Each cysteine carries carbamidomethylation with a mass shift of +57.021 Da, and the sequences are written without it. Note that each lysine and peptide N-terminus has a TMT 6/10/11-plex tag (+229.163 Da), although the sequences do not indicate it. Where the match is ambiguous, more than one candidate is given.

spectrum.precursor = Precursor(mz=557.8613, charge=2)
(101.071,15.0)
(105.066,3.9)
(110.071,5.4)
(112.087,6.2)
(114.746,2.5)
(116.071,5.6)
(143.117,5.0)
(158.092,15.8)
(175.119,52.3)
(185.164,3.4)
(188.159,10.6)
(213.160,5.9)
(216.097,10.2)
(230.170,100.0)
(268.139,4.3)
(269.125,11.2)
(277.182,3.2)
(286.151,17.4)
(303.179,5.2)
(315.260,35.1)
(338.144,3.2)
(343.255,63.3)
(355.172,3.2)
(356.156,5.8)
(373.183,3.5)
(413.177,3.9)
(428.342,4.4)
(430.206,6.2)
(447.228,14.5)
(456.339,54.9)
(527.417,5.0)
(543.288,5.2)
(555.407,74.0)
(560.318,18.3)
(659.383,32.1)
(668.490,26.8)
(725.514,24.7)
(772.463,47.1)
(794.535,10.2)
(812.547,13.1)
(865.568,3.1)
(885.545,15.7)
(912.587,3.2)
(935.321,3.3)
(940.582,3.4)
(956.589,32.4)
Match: LIVLGSQR (very strong, 99%)
Calculated mass: 1113.7073 Da; Backbone bonds with an ion: 7 of 7; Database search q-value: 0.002; Source protein: Pyridoxal kinase (PDXK, O00764); Location: 199-206; Species: Homo sapiens; Neutral mass: 1113.708 Da; Peptide ends: one end was not made by the enzyme; Residues whose order the peaks leave open: none
Annotation:
| m/z | ion |
|---|---|
| 101.071 | Q immonium |
| 112.087 | R-NH3 immonium |
| 158.092 | y1-NH3 |
| 175.119 | y1 |
| 185.164 | IV-CO internal |
| 213.160 | IV internal |
| 216.097 | SQ internal |
| 230.170 | whole tag |
| 286.151 | y2-NH3 |
| 303.179 | y2 |
| 315.260 | a1 |
| 343.255 | b1 |
| 373.183 | y3-NH3 |
| 428.342 | a2 |
| 430.206 | y4-NH3 |
| 447.228 | y4 |
| 456.339 | b2 |
| 527.417 | a3 |
| 543.288 | y5-NH3 |
| 555.407 | b3 |
| 560.318 | y5 |
| 659.383 | y6 |
| 668.490 | b4 |
| 725.514 | b5 |
| 772.463 | y7 |
| 794.535 | b6-H2O |
| 812.547 | b6 |

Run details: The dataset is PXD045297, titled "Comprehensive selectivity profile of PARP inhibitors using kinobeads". Taxonomy: Homo sapiens. Experimental condition: material: lysate mix of HEK293, K-562, HepG2 cells and placenta; method: kinobeads pull-down, TMT labelled. Proteins were cut into peptides with trypsin.